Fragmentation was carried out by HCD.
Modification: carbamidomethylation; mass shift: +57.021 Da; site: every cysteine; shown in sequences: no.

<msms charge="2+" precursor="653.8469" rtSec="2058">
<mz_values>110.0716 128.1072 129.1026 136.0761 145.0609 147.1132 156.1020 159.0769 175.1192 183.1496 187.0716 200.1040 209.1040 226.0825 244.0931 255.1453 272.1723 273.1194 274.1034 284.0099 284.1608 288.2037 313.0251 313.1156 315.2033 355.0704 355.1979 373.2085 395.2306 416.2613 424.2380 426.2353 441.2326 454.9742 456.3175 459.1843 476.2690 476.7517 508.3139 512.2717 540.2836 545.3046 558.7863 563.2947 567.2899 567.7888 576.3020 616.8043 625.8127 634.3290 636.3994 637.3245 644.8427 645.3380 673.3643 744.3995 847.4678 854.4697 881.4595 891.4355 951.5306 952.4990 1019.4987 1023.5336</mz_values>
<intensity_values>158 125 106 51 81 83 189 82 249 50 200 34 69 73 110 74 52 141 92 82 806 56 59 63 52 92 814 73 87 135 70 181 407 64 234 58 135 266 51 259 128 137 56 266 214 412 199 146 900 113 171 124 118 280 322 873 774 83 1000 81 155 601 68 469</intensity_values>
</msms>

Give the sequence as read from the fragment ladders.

The 2+ precursor at m/z 653.8469 corresponds to a neutral mass of 1305.679 Da.

Stepping through the y ions from the C-terminus, beginning from water plus a proton (19.018):
y1 175.1192: +156.1014 = R
y2 288.2037: +113.0845 = L/I
y3 416.2613: +128.0576 = Q
y4 545.3046: +129.0433 = E
y5 673.3643: +128.0597 = Q
y6 744.3995: +71.0352 = A
y7 881.4595: +137.0600 = H
y8 952.4990: +71.0395 = A
y9 1023.5336: +71.0346 = A
Mass difference, last y ion to MH+: 283.15 = unidentified residues

b-ion series, N-terminus onward, starting at 1.007 (a proton):
b1 156.1020: +155.0947 = L/I with the terminal +42.01
b2 284.1608: +128.0588 = Q
b3 355.1979: +71.0371 = A
b4 426.2353: +71.0374 = A
b5 563.2947: +137.0594 = H
b6 634.3290: +71.0343 = A
b8 891.4355: +257.1065 = possibly A + W, or E + Q
b9 1019.4987: +128.0632 = Q
From: last b ion; to: whole peptide (MH+ - H2O); difference: 269.18 = possibly L/I + R

It matches [+42.0106]-LQAAHAQEQIR, which is 1305.679 Da by calculation. Telling L from I takes more than these masses.

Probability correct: 99%
Fragment annotation:
y7+	881.4595
y6+	744.3995
b3+	355.1979
b2+	284.1608
y8+	952.4990
y9+	1023.5336
y10-NH3++	567.7888
y7++	441.2326
y5+	673.3643
precursor-NH3++	645.3380
y8++	476.7517
b5+	563.2947
y9++	512.2717
y1+	175.1192
y10-H2O++	567.2899
y10++	576.3020
b1+	156.1020
b4+	426.2353
immonium H	110.0716
y4+	545.3046
y3+	416.2613
a1+	128.1072
precursor-H2O++	644.8427
b6+	634.3290
b8+	891.4355
AH internal	209.1040
b9+	1019.4987
y2+	288.2037
QA internal	200.1040